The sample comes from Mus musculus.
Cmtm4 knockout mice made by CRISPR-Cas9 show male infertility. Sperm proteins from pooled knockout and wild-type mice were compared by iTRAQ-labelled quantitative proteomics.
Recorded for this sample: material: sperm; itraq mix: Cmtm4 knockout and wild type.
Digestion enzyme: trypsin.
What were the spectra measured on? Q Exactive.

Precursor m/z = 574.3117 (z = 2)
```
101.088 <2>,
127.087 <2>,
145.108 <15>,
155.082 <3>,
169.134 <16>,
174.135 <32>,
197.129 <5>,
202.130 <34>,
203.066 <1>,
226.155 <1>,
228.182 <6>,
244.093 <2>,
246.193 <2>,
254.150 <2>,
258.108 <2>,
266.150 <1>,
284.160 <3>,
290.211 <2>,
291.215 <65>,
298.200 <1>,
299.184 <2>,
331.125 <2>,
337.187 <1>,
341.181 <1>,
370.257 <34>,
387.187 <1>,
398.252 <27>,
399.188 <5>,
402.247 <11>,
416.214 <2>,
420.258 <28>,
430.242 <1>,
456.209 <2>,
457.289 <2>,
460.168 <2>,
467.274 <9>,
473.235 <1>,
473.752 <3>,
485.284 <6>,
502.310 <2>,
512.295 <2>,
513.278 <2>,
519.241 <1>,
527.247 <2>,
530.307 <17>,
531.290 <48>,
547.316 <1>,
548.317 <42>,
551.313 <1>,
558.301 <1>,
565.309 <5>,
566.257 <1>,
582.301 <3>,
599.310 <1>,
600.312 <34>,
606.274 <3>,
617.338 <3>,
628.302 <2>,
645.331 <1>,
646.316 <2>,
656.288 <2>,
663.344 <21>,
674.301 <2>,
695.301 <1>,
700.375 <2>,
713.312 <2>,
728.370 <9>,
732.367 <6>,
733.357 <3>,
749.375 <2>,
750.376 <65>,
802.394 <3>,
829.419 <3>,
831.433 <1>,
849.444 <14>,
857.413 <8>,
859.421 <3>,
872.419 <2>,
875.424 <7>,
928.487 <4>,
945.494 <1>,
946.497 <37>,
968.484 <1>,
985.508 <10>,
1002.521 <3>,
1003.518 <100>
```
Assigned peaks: y1 +K(itraq4) 291.22, y2 +E 420.26, y3 +Q 548.32, y4 +D 663.34, y5 +S 750.38, y6 +V 849.44, y7 +P 946.50, y7++ 473.75, b1 +(itraq4)-G 202.13, b2 +P 299.18, b3 +V 398.25, b4 +S 485.28, b5 +D 600.31, b6 +Q 728.37, b7 +E 857.41, y2-H2O 402.25, y3-H2O 530.31, y3-NH3 531.29, y4-H2O 645.33, y4-NH3 646.32, y5-H2O 732.37, y6-H2O 831.43, y7-H2O 928.49, b4-H2O 467.27, b5-H2O 582.30, a1 174.14, a3 370.26, a4 457.29, a6 700.38, a7 829.42, p-H2O++ 565.31, internal PV-CO 169.13, internal PV 197.13, internal SD 203.07, internal DQ 244.09, internal QE 258.11, internal PVS-H2O 266.15, internal PVS 284.16, internal SDQ 331.13, internal PVSD 399.19, internal SDQE 460.17, internal PVSDQ 527.25, internal PVSDQE 656.29, intact tag 145.11
Interpretation: (itraq4)-GPVSDQEK(itraq4) (99%)
Elemental formula: C43[13C]6H82N12[15N]2O17
Theoretical neutral mass: 1146.6124 Da
Mass error: -3.1 ppm
Matched intensity: 77%
Bond coverage: 7 of 7
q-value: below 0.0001
Source protein: Diazepam-binding inhibitor-like 5 (Dbil5, O09035)
Protein's organism: Mus musculus
Observed mass: 1146.609 Da